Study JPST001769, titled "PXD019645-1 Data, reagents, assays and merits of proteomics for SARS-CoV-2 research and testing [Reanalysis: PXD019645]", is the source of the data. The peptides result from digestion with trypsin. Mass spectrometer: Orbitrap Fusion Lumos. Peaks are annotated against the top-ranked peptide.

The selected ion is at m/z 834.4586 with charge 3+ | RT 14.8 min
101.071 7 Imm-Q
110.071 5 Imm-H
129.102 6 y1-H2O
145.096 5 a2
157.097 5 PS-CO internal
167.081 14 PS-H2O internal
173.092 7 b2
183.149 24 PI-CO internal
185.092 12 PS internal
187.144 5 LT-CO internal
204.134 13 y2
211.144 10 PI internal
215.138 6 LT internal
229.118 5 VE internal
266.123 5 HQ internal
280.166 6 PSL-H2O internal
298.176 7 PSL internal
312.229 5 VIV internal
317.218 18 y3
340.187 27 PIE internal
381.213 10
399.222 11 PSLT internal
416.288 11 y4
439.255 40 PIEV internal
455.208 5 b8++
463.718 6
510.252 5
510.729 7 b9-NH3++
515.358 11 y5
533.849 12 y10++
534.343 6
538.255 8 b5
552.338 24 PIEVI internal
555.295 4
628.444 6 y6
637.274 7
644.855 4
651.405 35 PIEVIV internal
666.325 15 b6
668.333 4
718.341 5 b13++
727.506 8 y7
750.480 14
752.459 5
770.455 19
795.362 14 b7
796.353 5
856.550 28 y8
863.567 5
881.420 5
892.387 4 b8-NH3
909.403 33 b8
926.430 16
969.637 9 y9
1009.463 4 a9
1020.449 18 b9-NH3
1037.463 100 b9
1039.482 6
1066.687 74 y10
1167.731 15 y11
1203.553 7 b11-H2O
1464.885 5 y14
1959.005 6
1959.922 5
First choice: ATVEHQENQPSLTPIEVIVVLGK (prob. 0.99)
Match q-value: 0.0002
Neutral mass: 2500.354 Da
Order taken from the database: A1-T2, V3-H5, P10-L12, G22-K23